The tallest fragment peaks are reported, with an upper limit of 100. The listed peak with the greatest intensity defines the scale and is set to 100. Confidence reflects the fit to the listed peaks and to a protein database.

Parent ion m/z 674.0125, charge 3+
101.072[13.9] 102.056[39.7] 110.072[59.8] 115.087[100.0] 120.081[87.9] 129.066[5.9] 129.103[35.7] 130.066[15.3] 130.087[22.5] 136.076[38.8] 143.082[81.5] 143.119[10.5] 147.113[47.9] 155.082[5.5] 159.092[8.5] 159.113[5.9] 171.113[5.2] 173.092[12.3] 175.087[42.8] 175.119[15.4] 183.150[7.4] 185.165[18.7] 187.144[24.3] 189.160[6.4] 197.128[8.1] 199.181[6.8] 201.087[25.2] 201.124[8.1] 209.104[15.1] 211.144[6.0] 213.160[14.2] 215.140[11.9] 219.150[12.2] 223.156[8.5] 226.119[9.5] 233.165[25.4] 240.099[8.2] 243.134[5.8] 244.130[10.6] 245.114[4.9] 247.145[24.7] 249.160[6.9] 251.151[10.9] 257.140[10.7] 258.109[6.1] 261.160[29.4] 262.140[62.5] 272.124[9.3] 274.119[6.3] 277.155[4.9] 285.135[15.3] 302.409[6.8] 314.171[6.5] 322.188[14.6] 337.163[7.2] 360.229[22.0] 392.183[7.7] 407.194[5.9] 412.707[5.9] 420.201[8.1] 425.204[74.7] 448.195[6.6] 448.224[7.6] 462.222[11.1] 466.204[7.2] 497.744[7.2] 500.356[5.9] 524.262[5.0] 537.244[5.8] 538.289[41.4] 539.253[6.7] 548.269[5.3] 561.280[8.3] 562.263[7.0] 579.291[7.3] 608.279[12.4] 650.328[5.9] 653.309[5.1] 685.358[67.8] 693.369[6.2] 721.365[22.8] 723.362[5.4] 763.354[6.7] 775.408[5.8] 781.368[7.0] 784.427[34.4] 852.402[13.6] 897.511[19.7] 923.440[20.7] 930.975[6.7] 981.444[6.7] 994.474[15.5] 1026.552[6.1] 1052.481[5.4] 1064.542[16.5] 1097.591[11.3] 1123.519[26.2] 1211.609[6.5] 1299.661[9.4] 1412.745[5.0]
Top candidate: AAEQAHLW[+15.9949]AELVFLYDK
Probability: 90%
Modified residues: oxidation on W8; Theoretical neutral mass: 2019.0102 Da; Intensity explained: 79%; Cleavages seen: 14 of 16
Peak labels: y1 = 147.113; y2 = 262.140; y3 = 425.204; y4 = 538.289; y5 = 685.358; y6 = 784.427; y7 = 897.511; y8 = 1026.552; y9 = 1097.591; y10 = 1299.661; y11 = 1412.745; y12 2+ = 775.408; b2 = 143.082; b3 = 272.124; b6 = 608.279; b7 = 721.365; b8 = 923.440; b8 2+ = 462.222; b9 = 994.474; b9 2+ = 497.744; b10 = 1123.519; b10 2+ = 562.263; y1-H2O = 129.103; y1-NH3 = 130.087; y2-NH3 = 245.114; y3-H2O = 407.194; a2 = 115.087; a3 = 244.130; a7 = 693.369; internal-AE-CO = 173.092; internal-LV-CO = 185.165; internal-AE = 201.087; internal-AH = 209.104; internal-LV = 213.160; internal-EL-CO = 215.140; internal-VF-CO = 219.150; internal-HL-CO = 223.156; internal-FL-CO = 233.165; internal-EQ-H2O = 240.099; internal-EL = 243.134; internal-VF = 247.145; internal-LY-CO = 249.160; internal-HL = 251.151; internal-EQ = 258.109; internal-FL = 261.160; internal-W[+15.9949]A = 274.119; internal-LY = 277.155; internal-AEL = 314.171; internal-AHL = 322.188; internal-QAH = 337.163; internal-LVF = 360.229; internal-LYD = 392.183; internal-EQAH = 466.204; internal-AHLW[+15.9949] = 524.262; internal-FLYD = 539.253; Imm-Q = 101.072; Imm-E = 102.056; Imm-H = 110.072; Imm-F = 120.081; Imm-Y = 136.076; Imm-W = 159.092

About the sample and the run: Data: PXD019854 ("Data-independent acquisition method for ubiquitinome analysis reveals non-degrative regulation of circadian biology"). Biological source: Homo sapiens. Conditions of this sample: strain: U2OS; material: cells; treatment: MG132 (proteasome inhibitor); dose: 10 µM; time: 4 h; medium: DMEM with 10% fetal bovine serum; extract: diGly (K-ε-GG) antibody enrichment; fraction: pool P2. The proteins had been digested by trypsin. Fragmentation by HCD; spectra measured on Q Exactive.